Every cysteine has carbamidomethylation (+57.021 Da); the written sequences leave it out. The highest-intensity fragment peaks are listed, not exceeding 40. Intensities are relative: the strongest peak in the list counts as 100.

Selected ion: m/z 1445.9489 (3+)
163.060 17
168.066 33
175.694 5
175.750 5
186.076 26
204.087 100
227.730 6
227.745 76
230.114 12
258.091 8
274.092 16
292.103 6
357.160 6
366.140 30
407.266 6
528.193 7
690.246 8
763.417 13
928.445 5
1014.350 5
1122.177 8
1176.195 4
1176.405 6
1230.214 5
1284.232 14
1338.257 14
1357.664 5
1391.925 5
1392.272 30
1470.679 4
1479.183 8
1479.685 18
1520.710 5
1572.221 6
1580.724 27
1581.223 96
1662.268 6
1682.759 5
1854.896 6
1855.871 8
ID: unassigned

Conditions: Enzymatic digestion was performed using trypsin. The fragmentation method was HCD.